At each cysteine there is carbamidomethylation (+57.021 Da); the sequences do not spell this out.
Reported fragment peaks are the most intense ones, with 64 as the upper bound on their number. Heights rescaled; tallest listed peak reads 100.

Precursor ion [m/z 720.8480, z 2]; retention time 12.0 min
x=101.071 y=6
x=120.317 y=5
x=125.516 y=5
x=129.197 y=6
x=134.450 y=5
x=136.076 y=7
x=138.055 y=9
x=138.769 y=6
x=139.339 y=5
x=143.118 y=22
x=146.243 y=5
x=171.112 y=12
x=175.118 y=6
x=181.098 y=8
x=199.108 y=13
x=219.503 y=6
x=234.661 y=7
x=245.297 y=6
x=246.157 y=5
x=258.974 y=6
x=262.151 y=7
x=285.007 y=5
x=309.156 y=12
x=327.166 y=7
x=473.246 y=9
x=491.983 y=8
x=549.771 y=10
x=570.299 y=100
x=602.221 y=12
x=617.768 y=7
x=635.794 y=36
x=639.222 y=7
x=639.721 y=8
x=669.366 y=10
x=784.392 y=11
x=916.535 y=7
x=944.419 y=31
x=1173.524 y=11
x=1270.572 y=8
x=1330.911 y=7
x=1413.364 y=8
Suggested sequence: AVPTQCDVPPNSR
Reliability: 0.99
Modifications: only the fixed ones
Formula: C59H97N19O21S
Calculated monoisotopic mass: 1439.6827 Da
Precursor error: -0.9 ppm
Matched intensity: 68%
Protein: Lysosomal alpha-glucosidase (GAA, P10253)
Position in protein: 77-89
Species: Homo sapiens
Neutral mass: 1439.681 Da
Peaks accounted for:
immonium Q: 101.071
a2: 143.118
b2: 171.112
y1: 175.118
int. PT-H2O: 181.098
int. PT: 199.108
y2: 262.151
int. PPN: 309.156
int. PTQ: 327.166
y4: 473.246
y5: 570.299
int. PTQCD: 602.221
y11++: 635.794
y6: 669.366
y7: 784.392
y8: 944.419
y10: 1173.524
y11: 1270.572

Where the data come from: Organism of origin: Homo sapiens. Peptides were produced with trypsin as the protease. Fragmented using HCD.